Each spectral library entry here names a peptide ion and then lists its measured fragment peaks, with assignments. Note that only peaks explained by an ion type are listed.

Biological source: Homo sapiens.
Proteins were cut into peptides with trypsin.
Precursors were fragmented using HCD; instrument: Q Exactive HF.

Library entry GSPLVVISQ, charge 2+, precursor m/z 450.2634
> 101.072 | 9 Imm-Q
> 117.066 | 11 a2
> 130.050 | 58 y1-NH3
> 145.061 | 4 b2
> 147.077 | 80 y1
> 216.098 | 12 y2-H2O
> 217.082 | 25 y2-NH3
> 224.104 | 10 b3-H2O
> 234.109 | 100 y2
> 242.114 | 9 b3
> 298.176 | 4 internal SPL
> 310.213 | 48 internal PLV
> 327.203 | 11 a4
> 347.193 | 4 y3
> 355.198 | 19 b4
> 409.281 | 34 internal PLVV
> 426.271 | 3 a5
> 436.256 | 8 b5-H2O
> 454.267 | 11 b5
> 535.326 | 3 b6-H2O
Confidence in the match: 99%

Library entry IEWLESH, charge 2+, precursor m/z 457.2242
> 102.056 | 10 Imm-E
> 110.072 | 36 Imm-H
> 156.077 | 100 y1
> 159.092 | 41 Imm-W
> 215.139 | 75 a2
> 225.098 | 21 y2-H2O
> 243.109 | 70 y2
> 243.133 | 29 b2
> 272.176 | 19 internal WL-CO
> 298.120 | 4 internal EW-H2O
> 300.171 | 12 internal WL
> 316.130 | 5 internal EW
> 330.168 | 2 internal LES
> 354.140 | 26 y3-H2O
> 372.152 | 31 y3
> 411.204 | 4 b3-H2O
> 429.215 | 4 b3
> 467.230 | 3 y4-H2O
> 485.237 | 24 y4
> 516.249 | 3 internal WLES
> 671.316 | 21 y5
> 782.347 | 3 y6-H2O
> 800.359 | 4 y6
Confidence in the match: 99%

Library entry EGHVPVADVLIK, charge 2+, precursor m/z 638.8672
> 110.072 | 57 Imm-H
> 129.102 | 27 y1-H2O
> 130.087 | 4 y1-NH3
> 147.113 | 17 y1
> 159.077 | 4 a2
> 187.072 | 5 b2
> 260.197 | 5 y2
> 268.166 | 6 internal PVA
> 306.122 | 22 b3-H2O
> 324.130 | 100 b3
> 373.281 | 8 y3
> 383.194 | 21 internal PVAD
> 395.203 | 8 a4
> 405.191 | 5 b4-H2O
> 423.201 | 18 b4
> 482.262 | 18 internal PVADV
> 595.344 | 24 internal PVADVL
> 854.535 | 38 y8
> 904.453 | 7 b9
Confidence in the match: 99%

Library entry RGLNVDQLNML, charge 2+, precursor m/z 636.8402
> 101.071 | 11 Imm-Q
> 104.053 | 93 Imm-M
> 132.102 | 9 y1
> 263.142 | 29 y2
> 441.257 | 23 b4
> 512.329 | 10 a5
> 540.326 | 32 b5
> 655.354 | 74 b6
> 783.412 | 92 b7
> 868.499 | 24 a8
> 896.494 | 30 b8
> 982.541 | 20 a9
> 1010.540 | 100 b9
Confidence in the match: 99%

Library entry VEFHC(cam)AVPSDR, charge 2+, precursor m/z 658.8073
> 102.055 | 3 Imm-E
> 110.072 | 90 Imm-H
> 120.081 | 19 Imm-F
> 158.093 | 3 y1-NH3
> 175.119 | 70 y1
> 201.124 | 23 a2
> 211.108 | 2 b2-H2O
> 229.118 | 35 b2
> 257.140 | 18 internal FH-CO
> 285.134 | 39 internal FH
> 298.097 | 13 internal HC(cam)
> 331.144 | 3 internal C(cam)AV
> 396.167 | 6 internal EFH-H2O
> 414.176 | 3 internal EFH
> 445.166 | 8 internal FHC(cam)
> 457.205 | 17 y4-NH3
> 468.203 | 6 internal HC(cam)AV
> 471.217 | 48 y8 2+
> 474.231 | 75 y4
> 485.251 | 17 a4
> 513.246 | 12 b4
> 516.202 | 6 internal FHC(cam)A
> 544.751 | 14 y9 2+
> 573.301 | 17 y5
> 609.274 | 6 y10 2+
> 644.337 | 49 y6
> 673.277 | 7 b5
> 716.321 | 3 a6
> 744.316 | 15 b6
> 787.340 | 3 y7-NH3
> 804.367 | 100 y7
> 843.382 | 9 b7
> 941.426 | 22 y8
> 1088.501 | 10 y9
Confidence in the match: 99%